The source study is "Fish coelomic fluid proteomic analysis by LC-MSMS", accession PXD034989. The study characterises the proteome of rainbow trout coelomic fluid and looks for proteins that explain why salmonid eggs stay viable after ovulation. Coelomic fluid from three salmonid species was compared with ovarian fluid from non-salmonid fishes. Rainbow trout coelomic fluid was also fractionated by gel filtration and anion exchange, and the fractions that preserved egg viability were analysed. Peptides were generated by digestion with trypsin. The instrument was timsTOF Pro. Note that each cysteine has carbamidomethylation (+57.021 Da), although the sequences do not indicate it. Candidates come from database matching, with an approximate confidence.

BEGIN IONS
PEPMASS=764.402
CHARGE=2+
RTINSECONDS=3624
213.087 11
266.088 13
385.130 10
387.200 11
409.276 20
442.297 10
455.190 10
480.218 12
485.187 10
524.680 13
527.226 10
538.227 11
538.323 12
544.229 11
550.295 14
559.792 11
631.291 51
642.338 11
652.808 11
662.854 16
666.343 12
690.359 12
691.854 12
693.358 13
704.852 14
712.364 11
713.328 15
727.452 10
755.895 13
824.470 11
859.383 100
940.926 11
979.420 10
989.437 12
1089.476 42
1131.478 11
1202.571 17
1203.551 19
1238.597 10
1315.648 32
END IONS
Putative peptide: VILITEPMPEEEK
Reliability: highly likely, 90%
PTMs: none | Backbone bonds with an ion: 5 of 12 | Measured neutral mass: 1526.789 Da
Fragment annotation:
485.187 → PEEE internal
631.291 → y5+
755.895 → prec-NH3++
859.383 → y7+
1089.476 → y9+
1202.571 → y10+
1315.648 → y11+